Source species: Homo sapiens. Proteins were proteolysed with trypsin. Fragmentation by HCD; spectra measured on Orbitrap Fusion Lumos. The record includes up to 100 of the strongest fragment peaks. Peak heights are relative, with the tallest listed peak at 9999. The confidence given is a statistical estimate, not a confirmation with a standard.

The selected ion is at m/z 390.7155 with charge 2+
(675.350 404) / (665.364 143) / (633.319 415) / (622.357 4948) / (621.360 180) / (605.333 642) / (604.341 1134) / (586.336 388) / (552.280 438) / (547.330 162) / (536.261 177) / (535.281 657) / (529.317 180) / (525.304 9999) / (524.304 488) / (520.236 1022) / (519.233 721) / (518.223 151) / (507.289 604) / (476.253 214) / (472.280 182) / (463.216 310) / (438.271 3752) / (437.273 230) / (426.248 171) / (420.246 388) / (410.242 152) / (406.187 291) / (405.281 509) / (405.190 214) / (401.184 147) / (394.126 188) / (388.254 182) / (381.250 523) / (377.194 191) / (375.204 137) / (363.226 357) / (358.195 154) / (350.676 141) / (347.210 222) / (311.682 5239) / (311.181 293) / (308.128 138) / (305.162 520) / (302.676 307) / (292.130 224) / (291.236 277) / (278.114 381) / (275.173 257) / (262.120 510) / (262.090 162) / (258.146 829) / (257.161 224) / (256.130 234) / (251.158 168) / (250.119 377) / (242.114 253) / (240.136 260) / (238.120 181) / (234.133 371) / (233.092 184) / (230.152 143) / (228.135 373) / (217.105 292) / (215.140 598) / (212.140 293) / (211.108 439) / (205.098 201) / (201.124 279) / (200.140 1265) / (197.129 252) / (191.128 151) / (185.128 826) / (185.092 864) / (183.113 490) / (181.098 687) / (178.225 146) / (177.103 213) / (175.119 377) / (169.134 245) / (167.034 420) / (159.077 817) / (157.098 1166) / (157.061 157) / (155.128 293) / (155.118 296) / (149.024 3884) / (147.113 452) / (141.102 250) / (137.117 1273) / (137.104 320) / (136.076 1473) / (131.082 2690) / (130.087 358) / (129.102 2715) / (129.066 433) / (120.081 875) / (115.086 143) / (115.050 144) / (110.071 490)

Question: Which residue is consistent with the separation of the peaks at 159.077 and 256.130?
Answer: Here the gap is 97.053, a match for proline (P) with its residue mass of 97.053.

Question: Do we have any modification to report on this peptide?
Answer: Yes, the following: a heavy SILAC label on R8.

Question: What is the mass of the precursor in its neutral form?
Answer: 779.416 Da = 2 × (m/z − 1.00728).

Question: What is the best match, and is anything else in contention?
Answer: SAPSGPVR[Label:13C(6)15N(4)] [0.98]

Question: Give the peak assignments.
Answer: {"y1": 185.128, "y3": 381.250, "y4": 438.271, "y5": 525.304, "y6": 622.357, "y6^2": 311.682, "b2": 159.077, "b3": 256.130, "y5-H2O": 507.289, "y6-H2O": 604.341, "y6-NH3": 605.333, "y6-H2O^2": 302.676, "b3-H2O": 238.120, "a2": 131.082, "a3": 228.135, "internal PS-CO": 157.098, "internal PV-CO": 169.134, "internal PS": 185.092, "internal PV": 197.129, "internal PSG": 242.114}

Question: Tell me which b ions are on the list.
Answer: b2 and b3.

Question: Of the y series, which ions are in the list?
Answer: y1, y3, y4, y5 and y6.

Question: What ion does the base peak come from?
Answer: The m/z 525.304 peak is y5, meaning the last 5 residues (SGPVR), charge 1+.

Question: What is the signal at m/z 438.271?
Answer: The m/z 438.271 peak is y4, meaning the last 4 residues (GPVR), charge 1+.